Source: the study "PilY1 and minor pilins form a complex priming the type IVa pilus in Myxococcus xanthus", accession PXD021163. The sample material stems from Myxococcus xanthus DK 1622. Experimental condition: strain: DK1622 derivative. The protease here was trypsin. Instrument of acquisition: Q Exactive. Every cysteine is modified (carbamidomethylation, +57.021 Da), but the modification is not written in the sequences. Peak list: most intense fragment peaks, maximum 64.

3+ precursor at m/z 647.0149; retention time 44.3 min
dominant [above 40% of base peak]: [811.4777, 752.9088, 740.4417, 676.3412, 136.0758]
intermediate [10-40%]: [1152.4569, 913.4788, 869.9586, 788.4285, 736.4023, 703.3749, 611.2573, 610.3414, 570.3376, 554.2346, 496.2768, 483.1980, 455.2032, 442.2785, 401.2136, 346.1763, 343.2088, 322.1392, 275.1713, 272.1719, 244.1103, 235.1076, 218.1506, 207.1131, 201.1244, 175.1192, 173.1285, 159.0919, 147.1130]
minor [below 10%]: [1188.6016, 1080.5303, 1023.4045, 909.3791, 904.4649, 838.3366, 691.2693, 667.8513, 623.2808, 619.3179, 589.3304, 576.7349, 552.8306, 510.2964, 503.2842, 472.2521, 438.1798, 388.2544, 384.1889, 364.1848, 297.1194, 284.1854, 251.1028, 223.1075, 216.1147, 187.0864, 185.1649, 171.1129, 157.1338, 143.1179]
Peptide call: LSYAVADDRLVFSNIGAK - 0.99
Formula: C87H139N23O27
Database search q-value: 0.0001
Protein match: Cyclic nucleotide-binding domain protein (MXAN_6249, Q1CYZ5)
Protein positions: 62-79
Taxon: Myxococcus xanthus
Neutral mass: 1938.023 Da
Residues the ladder does not order: R9-V11, S13-N14
Assigned peaks: 136.08 (imm. Y) | 143.12 (int(AV-CO)) | 147.11 (y1) | 171.11 (int(AV)) | 173.13 (a2) | 201.12 (b2) | 207.11 (int(YA-CO)) | 218.15 (y2) | 223.11 (int(SY-CO)) | 235.11 (int(YA)) | 251.10 (int(SY)) | 275.17 (y3) | 322.14 (int(SYA)) | 346.18 (b3-H2O) | 364.18 (b3) | 388.25 (y4) | 552.83 (y10 2+) | 589.33 (y6) | 610.34 (y11 2+) | 667.85 (y12 2+) | 703.37 (y13 2+) | 736.40 (y7) | 752.91 (y14 2+) | 788.43 (y15 2+) | 869.96 (y16 2+) | 904.46 (y17-H2O 2+) | 913.48 (y17 2+)